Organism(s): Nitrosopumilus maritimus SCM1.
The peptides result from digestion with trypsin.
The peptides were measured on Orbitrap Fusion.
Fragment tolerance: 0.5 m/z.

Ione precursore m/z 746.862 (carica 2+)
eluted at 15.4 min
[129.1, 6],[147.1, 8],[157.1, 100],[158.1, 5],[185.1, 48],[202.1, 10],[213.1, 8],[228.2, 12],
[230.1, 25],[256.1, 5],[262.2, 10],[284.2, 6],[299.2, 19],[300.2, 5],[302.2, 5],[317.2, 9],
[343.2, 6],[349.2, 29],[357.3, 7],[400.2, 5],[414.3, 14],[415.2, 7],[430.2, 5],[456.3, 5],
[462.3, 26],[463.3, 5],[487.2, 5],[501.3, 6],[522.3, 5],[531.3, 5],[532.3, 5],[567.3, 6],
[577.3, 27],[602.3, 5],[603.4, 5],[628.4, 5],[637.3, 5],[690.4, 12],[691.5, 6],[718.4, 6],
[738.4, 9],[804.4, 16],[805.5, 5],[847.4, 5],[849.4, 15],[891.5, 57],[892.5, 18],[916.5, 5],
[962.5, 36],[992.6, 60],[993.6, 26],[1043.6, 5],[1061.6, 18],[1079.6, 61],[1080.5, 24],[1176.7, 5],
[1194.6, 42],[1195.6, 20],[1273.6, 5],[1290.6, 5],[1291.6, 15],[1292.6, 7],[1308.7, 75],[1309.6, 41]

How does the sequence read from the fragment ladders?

The precursor's neutral mass is 1491.709 Da, given m/z 746.862 and charge 2+.

Take water plus a proton (19.018) as the start and read the y series from the C-terminus:
y1 147.1: +128.1 = K/Q
y2 262.2: +115.1 = D
y3 349.2: +87.0 = S
y4 462.3: +113.1 = L/I
y5 577.3: +115.0 = D
y6 690.4: +113.1 = L/I
y7 804.4: +114.0 = N
y8 891.5: +87.1 = S
y9 992.6: +101.1 = T
y10 1079.6: +87.0 = S
y11 1194.6: +115.0 = D
y12 1308.7: +114.1 = N
From the last y ion up to MH+: 184.0 = possibly A + L/I, or P + S (order not shown)

Reading the b ions from the N-terminus, with a proton (1.007) as the start:
b2 185.1: +184.1 = possibly A + L/I, or P + S (order not shown)
b3 299.2: +114.1 = N
b4 414.3: +115.1 = D
b5 501.3: +87.0 = S
b6 602.3: +101.0 = T
b? 916.5: +314.2 = possibly K/Q + W (order not shown)

So far the sequence reads [184.1 Da]NDSTSNLDLSD(K/Q), with masses in place of the unread parts. Each L may be isoleucine.

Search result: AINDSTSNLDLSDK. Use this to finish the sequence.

184.1 Da is AI, whose residues add up to 184.121.
Total: 1491.705 Da calculated, 1491.709 Da from the precursor.

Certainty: 0.99
Annotation: 157.1 a2, 1308.7 y12, 1079.6 y10, 992.6 y9, 891.5 y8, 185.1 b2, 1194.6 y11, 1309.6 y12 isotope, 349.2 y3, 577.3 y5, 462.3 y4, 993.6 y9 isotope, 1080.5 y10 isotope, 1195.6 y11 isotope, 299.2 b3, 892.5 y8 isotope, 1061.6 y10-18, 804.4 y7, 1291.6 y12-17, 414.3 b4, 690.4 y6, 262.2 y2, 147.1 y1, 1292.6 y12-17 isotope, 129.1 y1-18, 691.5 y6 isotope, 501.3 b5, 602.3 b6, 805.5 y7 isotope, 463.3 y4 isotope, 531.3 y10-18^2, 1176.7 y11-18, 916.5 b9, 1290.6 y12-18